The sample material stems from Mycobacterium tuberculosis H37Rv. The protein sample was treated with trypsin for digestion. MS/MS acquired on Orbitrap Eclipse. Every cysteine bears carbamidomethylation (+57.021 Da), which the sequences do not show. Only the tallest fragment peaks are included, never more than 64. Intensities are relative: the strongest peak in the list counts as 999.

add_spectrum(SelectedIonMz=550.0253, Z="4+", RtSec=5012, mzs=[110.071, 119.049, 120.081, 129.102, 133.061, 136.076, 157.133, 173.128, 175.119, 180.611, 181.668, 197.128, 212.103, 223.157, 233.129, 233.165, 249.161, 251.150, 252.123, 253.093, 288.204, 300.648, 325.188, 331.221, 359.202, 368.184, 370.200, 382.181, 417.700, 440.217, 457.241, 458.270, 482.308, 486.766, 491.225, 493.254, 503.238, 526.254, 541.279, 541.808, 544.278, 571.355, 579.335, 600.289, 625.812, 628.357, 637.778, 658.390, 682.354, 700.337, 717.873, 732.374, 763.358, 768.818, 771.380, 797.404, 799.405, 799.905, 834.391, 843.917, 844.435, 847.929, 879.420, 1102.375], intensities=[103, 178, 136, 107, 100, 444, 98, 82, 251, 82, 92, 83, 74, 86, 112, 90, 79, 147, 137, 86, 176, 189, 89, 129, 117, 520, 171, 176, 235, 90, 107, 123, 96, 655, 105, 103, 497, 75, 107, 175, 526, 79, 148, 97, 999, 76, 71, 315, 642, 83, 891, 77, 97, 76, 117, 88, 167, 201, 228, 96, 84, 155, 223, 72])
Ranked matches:
- HIHDPYALYDALAQEERR: near certain, 99%
Modifications: none | Share of listed intensity explained: 62% | Backbone bonds with an ion: 10 of 17 | Source protein: 2-oxoadipate dioxygenase/decarboxylase (Rv3292, P9WL01) | Precursor neutral mass: 2196.072 Da
Peak labels:
- 110.07: Imm-H
- 136.08: Imm-Y
- 175.12: y1+
- 223.16: a2+
- 251.15: b2+
- 252.12: b4++
- 253.09: internal-HD
- 300.65: b5++
- 331.22: y2+
- 370.20: b3-H2O+
- 382.18: b6++
- 417.70: b7++
- 486.77: y8++
- 503.24: b4+
- 544.28: y9++
- 600.29: b5+
- 625.81: y10++
- 682.35: y11++
- 700.34: y5-NH3+
- 717.87: y12++
- 763.36: b6+
- 771.38: y6-NH3+
- 799.41: y13++
- 799.91: y13++ iso1
- 834.39: b7+
- 847.93: y14++
Probable co-eluting peptide: RTYELSEISIVPSR, 3+, precursor 550.63. Ions: y3+ 359.20, y4+ 458.27, y5+ 571.36, y6+ 658.39, b7+ 879.42